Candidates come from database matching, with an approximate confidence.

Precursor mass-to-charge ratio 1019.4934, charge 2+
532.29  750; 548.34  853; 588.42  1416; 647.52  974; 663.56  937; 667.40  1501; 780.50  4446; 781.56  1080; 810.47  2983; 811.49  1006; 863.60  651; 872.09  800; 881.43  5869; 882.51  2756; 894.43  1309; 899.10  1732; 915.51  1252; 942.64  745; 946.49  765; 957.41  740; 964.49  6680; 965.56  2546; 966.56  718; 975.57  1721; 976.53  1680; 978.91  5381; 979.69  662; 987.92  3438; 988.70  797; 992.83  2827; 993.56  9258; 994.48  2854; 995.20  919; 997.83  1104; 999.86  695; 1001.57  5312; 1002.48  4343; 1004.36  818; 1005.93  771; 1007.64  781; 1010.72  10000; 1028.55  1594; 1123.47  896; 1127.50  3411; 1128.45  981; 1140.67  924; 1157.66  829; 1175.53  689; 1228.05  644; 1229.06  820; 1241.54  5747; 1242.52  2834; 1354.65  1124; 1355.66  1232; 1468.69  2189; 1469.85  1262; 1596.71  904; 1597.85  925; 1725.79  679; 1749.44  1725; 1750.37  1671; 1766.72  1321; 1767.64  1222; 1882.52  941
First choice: QLAEQNLNVFAM[Oxidation]DM[Dioxidation]IPR
Probability: 85%
Lower-ranked matches: something unlisted 15%
Mods: oxidation on M12 and dioxidation on M14 | Monoisotopic mass: 2036.9659 Da | Intensity explained: 56% | Bonds covered: 13 of 16 | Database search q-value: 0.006 | Taxon: Magallana gigas | Observed mass: 2036.972 Da
Labelled peaks:
- 548.34: y4
- 663.56: y5
- 810.47: y6
- 881.43: y7
- 1028.55: y8
- 1127.50: y9
- 1241.54: y10
- 1354.65: y11
- 1468.69: y12
- 1596.71: y13
- 1725.79: y14
- 899.10: y15++
- 1157.66: b10
- 1766.72: b15
- 946.49: y16-H2O++
- 667.40: b6-NH3
- 780.50: b7-NH3
- 894.43: b8-NH3
- 993.56: b9-NH3
- 1140.67: b10-NH3
- 1010.72: precursor-H2O++
- 781.56: b7-NH3 M+1
- 811.49: y6 M+1
- 882.51: y7 M+1
- 994.48: b9-NH3 M+1
- 1128.45: y9 M+1
- 1242.52: y10 M+1
- 1469.85: y12 M+1
- 1597.85: y13 M+1
- 1767.64: b15 M+1

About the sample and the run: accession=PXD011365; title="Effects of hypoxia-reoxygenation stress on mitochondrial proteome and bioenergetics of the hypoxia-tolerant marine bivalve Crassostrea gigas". The sample originates from Magallana gigas. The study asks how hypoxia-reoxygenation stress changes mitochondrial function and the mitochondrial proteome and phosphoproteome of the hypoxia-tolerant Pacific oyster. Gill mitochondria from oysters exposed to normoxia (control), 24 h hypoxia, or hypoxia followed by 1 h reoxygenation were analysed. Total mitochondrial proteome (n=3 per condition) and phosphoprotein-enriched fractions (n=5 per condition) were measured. Peptides were generated by digestion with trypsin. Peptides were fragmented with CID. Fragment m/z values are accurate only to about 0.5.